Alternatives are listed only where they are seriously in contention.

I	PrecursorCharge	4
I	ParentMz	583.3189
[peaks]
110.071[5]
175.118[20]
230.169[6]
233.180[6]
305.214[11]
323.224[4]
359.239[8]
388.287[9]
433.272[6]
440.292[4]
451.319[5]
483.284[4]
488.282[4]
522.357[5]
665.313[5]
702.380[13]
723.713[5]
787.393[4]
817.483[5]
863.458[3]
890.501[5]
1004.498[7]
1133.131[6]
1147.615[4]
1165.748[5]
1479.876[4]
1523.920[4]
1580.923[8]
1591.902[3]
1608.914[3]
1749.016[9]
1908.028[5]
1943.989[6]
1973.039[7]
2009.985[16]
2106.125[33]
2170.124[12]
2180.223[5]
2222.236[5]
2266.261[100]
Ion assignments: 175.118 [y1+] | 305.214 [tag ion] | 1580.923 [a8+] | 359.239 [y3+] | 433.272 [b1+] | 1908.028 [b11-CH4SO+] | 817.483 [b4+] | 1479.876 [b7+] | 787.393 [y7-CH4SO+] | 488.282 [y4+] | 1591.902 [b8-NH3+] | 1608.914 [b8+]
Top hit: (+304.21)-QLRDTK(+304.21)EEM(+15.99)SELAR (confidence 90%)
PTMs: a TMTpro tag on the N-terminus, a TMTpro tag on K6 and oxidation on M9
Monoisotopic mass: 2329.2557 Da
Precursor error: -3.9 ppm
Intensity explained: 22%
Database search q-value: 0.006
Taxon: Mus musculus
Order not shown by the fragments: L2-D4, T5-E7, M9-S10, L12-A13

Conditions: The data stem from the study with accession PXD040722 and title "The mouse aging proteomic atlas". The biological source of the sample is Mus musculus. Digestion protease: trypsin. The measurements were made on Orbitrap Fusion Lumos.